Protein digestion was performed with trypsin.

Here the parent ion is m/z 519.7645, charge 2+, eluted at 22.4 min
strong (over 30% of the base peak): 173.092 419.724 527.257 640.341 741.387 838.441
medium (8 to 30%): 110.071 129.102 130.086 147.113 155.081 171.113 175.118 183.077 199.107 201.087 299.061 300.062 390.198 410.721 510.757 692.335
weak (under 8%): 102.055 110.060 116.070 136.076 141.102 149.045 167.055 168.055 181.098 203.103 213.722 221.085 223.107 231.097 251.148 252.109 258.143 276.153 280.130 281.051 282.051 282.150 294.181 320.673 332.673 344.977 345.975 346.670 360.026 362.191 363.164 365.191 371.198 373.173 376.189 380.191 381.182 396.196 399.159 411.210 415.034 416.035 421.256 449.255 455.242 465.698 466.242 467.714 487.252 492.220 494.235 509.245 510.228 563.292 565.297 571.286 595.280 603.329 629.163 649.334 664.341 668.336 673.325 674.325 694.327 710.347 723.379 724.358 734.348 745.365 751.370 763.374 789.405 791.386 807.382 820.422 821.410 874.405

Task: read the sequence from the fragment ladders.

Precursor record: m/z 519.7645 | charge 2+ | neutral mass 1037.514 Da.

y-ion series, C-terminus onward, starting at 19.018 (water plus a proton):
y1 147.113: +128.095 = K
y2 276.153: +129.040 = E
y3 390.198: +114.045 = N
y4 527.257: +137.059 = H
y5 640.341: +113.084 = L/I
y6 741.387: +101.046 = T
y7 838.441: +97.054 = P
What is left from the last y ion to MH+: 200.08 = a gap that could be A + E

b ladder from the N-terminus, baseline proton = 1.007:
b2 201.087: +200.080 = a gap that could be A + E
b? 649.334: +448.247 = a gap of unknown composition
b? 763.374: +114.040 = N
Whole peptide (MH+, less water) minus the last b ion: 257.14 = a gap that could be E + K, or R + T

Putting the steps together: <gap 200.080>PTLHNEK. This is not a full sequence. Read L as L or I.

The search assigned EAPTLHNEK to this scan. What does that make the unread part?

- EA: calculated 200.080, observed 200.080
The peptide's calculated mass is 1037.514 Da.

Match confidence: 99%
Ions assigned: {"102.055": "a1", "110.071": "H immonium", "129.102": "y1-H2O", "130.086": "y1-NH3", "147.113": "y1", "171.113": "internal PT-CO", "173.092": "a2", "181.098": "internal PT-H2O", "183.077": "b2-H2O", "199.107": "internal PT", "201.087": "b2", "251.148": "internal LH", "252.109": "internal HN", "258.143": "y2-H2O", "276.153": "y2", "280.130": "b3-H2O", "320.673": "y5 2+", "362.191": "y6-H2O 2+", "365.191": "internal LHN", "371.198": "y6 2+", "373.173": "y3-NH3", "390.198": "y3", "410.721": "y7-H2O 2+", "411.210": "y7-NH3 2+", "419.724": "y7 2+", "455.242": "y8 2+", "466.242": "internal TLHN", "494.235": "internal LHNE", "509.245": "y4-H2O", "510.228": "y4-NH3", "510.757": "precursor-H2O 2+", "527.257": "y4", "563.292": "internal PTLHN", "640.341": "y5", "649.334": "b6", "692.335": "internal PTLHNE", "723.379": "y6-H2O", "724.358": "y6-NH3", "741.387": "y6", "745.365": "b7-H2O", "763.374": "b7", "820.422": "y7-H2O", "821.410": "y7-NH3", "838.441": "y7", "874.405": "b8-H2O"}